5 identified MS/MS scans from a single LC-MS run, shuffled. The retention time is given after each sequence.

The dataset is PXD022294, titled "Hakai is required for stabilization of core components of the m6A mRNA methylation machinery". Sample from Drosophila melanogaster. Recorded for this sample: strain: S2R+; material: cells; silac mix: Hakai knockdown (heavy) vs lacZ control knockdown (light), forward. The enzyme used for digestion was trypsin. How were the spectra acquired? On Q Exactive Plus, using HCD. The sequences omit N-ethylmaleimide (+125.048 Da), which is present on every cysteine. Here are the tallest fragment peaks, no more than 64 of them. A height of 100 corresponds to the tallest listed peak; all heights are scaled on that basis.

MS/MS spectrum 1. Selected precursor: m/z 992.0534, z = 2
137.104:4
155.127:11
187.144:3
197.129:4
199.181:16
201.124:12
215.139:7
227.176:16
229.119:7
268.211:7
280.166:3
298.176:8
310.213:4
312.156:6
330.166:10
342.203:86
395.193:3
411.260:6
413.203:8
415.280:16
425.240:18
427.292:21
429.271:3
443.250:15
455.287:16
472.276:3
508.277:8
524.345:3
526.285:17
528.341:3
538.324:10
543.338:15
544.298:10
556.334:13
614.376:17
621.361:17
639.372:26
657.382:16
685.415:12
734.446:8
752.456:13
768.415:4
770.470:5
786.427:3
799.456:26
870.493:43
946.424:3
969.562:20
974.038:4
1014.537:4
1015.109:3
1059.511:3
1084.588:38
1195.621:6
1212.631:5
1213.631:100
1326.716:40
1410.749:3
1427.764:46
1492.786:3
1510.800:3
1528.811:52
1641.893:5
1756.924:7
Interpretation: LLDITTIEDVANAAQFIK[Label:13C(6)15N(2)], 99%
Annotated peaks: {"155.127": "y1", "187.144": "int. IT-CO", "197.129": "int. IT-H2O", "199.181": "a2", "201.124": "int. LD-CO", "215.139": "int. IT", "227.176": "b2", "229.119": "int. LD", "268.211": "y2", "312.156": "int. DIT-H2O", "330.166": "int. DIT", "342.203": "b3", "415.280": "y3", "427.292": "a4", "429.271": "int. ITTI", "443.250": "int. LDIT", "455.287": "b4", "528.341": "a5", "538.324": "b5-H2O", "543.338": "y4", "556.334": "b5", "614.376": "y5", "639.372": "b6-H2O", "657.382": "b6", "685.415": "y6", "752.456": "b7-H2O", "770.470": "b7", "799.456": "y7", "870.493": "y8", "969.562": "y9", "1014.537": "b9", "1084.588": "y10", "1195.621": "y11-H2O", "1213.631": "y11", "1326.716": "y12", "1410.749": "y13-NH3", "1427.764": "y13", "1510.800": "y14-H2O", "1528.811": "y14", "1641.893": "y15", "1756.924": "y16"}
Retention time: 153.3 min

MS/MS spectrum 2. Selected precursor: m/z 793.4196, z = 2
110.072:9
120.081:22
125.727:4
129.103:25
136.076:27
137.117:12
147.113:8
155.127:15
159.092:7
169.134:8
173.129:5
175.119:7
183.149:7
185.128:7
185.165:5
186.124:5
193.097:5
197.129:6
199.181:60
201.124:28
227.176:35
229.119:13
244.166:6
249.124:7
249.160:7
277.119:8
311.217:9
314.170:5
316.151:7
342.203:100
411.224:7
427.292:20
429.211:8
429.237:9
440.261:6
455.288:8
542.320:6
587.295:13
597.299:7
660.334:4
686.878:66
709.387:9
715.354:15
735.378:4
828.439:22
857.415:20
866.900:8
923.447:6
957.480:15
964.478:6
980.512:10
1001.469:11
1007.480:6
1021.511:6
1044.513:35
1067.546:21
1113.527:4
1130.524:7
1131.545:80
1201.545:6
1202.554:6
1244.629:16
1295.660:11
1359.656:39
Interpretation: LLDISSELQM[Oxidation]EGVK[Label:13C(6)15N(2)], 99%
Annotated peaks: {"137.117": "y1-H2O", "155.127": "y1", "173.129": "int. IS-CO", "199.181": "a2", "201.124": "int. IS", "227.176": "b2", "229.119": "int. LD", "311.217": "y3", "316.151": "int. DIS", "342.203": "b3", "427.292": "a4", "429.237": "int. LDIS", "440.261": "y4", "455.288": "b4", "542.320": "b5", "587.295": "y5", "715.354": "y6", "828.439": "y7", "957.480": "y8", "980.512": "y9-CH4SO", "1044.513": "y9", "1067.546": "y10-CH4SO", "1113.527": "y10-H2O", "1131.545": "y10", "1244.629": "y11", "1295.660": "y12-CH4SO", "1359.656": "y12"}
Retention time: 109.5 min

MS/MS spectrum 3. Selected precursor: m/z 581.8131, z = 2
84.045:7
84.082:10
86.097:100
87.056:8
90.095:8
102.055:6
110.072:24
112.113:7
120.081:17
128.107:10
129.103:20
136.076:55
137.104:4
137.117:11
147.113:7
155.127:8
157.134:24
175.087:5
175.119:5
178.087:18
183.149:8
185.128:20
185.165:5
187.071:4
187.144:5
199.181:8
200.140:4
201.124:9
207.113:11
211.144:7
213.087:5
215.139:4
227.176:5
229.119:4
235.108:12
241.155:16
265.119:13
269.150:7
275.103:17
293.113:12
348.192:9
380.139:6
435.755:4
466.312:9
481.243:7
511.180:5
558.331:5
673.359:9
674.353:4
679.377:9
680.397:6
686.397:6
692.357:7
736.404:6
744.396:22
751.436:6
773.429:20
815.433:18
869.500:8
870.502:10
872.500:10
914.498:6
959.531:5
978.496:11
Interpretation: ALYAADIM[Oxidation]LR[Label:13C(6)15N(4)], 99%
Annotated peaks: {"86.097": "immonium L/I", "136.076": "immonium Y", "157.134": "a2", "185.128": "b2", "348.192": "b3", "481.243": "y8-NH3^2", "558.331": "y4", "673.359": "y5", "680.397": "y6-CH4SO", "744.396": "y6", "751.436": "y7-CH4SO", "815.433": "y7", "914.498": "y8-CH4SO", "978.496": "b9"}
Retention time: 88.0 min

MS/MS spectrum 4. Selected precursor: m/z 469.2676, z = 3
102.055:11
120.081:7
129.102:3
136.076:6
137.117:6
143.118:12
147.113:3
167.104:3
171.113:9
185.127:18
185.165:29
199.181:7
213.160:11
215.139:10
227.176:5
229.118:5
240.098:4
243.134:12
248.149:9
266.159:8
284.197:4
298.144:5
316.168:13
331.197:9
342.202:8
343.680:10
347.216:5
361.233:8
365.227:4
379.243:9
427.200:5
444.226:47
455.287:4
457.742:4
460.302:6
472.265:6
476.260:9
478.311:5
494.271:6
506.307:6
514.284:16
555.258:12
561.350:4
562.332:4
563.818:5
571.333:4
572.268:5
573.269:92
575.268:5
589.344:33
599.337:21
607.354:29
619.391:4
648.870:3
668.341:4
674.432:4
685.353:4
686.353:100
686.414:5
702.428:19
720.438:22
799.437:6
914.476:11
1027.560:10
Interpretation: EK[Label:13C(6)15N(2)]VELILEQMR[Label:13C(6)15N(4)], 99%
Annotated peaks: {"102.055": "a1", "185.127": "y1", "199.181": "int. LI-CO", "215.139": "int. EL-CO", "227.176": "int. LI", "229.118": "int. VE", "243.134": "int. EL", "248.149": "b2-H2O", "266.159": "b2", "316.168": "y2", "342.202": "int. VEL", "343.680": "y5^2", "347.216": "b3-H2O", "365.227": "b3", "427.200": "y3-NH3", "444.226": "y3", "455.287": "int. VELI", "476.260": "b4-H2O", "478.311": "int. K[Label:13C(6)15N(2)]VEL", "494.271": "b4", "555.258": "y4-H2O", "573.269": "y4", "589.344": "b5-H2O", "607.354": "b5", "668.341": "y5-H2O", "686.353": "y5", "702.428": "b6-H2O", "720.438": "b6", "799.437": "y6"}
Retention time: 91.4 min

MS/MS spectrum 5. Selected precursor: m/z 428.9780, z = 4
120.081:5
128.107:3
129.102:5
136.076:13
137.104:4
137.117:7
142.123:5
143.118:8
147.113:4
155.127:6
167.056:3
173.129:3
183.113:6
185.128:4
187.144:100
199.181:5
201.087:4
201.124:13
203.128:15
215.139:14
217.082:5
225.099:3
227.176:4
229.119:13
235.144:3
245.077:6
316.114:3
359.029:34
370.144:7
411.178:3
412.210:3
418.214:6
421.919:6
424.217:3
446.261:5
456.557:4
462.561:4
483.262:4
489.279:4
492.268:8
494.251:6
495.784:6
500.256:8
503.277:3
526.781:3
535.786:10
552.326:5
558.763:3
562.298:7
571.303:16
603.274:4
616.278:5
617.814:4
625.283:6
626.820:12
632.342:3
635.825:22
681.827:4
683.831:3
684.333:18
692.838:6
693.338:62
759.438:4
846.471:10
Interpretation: TIIDEASHSFR[Label:13C(6)15N(4)]PGHK[Label:13C(6)15N(2)], 99%
Annotated peaks: {"120.081": "immonium F", "137.117": "y1-H2O", "155.127": "y1", "187.144": "a2", "199.181": "int. II-CO", "201.087": "int. EA", "201.124": "int. ID-CO", "215.139": "b2", "217.082": "int. DE-CO", "225.099": "int. SH", "227.176": "int. II", "229.119": "int. ID", "245.077": "int. DE", "316.114": "int. DEA", "424.217": "y11^3", "446.261": "y4", "462.561": "y12^3", "483.262": "y8-H2O^2", "492.268": "y8^2", "500.256": "y13^3", "526.781": "y9-H2O^2", "535.786": "y9^2", "562.298": "y10-H2O^2", "571.303": "y10^2", "626.820": "y11-H2O^2", "635.825": "y11^2", "684.333": "y12-H2O^2", "693.338": "y12^2", "759.438": "y6", "846.471": "y7"}
Retention time: 56.9 min